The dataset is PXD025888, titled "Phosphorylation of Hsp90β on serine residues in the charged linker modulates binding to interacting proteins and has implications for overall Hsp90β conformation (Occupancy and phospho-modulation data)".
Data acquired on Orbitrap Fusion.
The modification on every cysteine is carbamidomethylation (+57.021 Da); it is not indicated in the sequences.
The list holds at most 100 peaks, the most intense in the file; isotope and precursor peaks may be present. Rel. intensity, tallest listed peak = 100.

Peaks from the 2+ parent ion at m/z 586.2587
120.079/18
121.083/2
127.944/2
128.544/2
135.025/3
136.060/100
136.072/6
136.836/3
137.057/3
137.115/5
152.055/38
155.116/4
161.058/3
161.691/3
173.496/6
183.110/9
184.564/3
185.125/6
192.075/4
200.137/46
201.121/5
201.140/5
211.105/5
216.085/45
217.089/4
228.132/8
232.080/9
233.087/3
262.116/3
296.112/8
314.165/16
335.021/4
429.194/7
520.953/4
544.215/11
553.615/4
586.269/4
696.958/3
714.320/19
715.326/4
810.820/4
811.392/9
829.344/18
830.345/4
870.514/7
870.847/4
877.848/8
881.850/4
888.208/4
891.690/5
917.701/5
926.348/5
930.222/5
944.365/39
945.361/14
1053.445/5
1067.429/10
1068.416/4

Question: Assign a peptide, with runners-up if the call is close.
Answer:
- NLDDGIDDER[Label:13C(6)15N(4)] (confidence 99%)

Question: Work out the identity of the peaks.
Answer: 200.14 a2, 944.37 y8, 714.32 y6, 829.34 y7, 314.17 y2, 945.36 y8 iso1, 544.22 y4, 228.13 b2, 429.19 y3, 185.13 y1, 926.35 y8-H2O, 201.14 a2 iso1, 211.11 b2-NH3, 830.35 y7 iso1, 715.33 y6 iso1

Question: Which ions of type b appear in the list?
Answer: b2.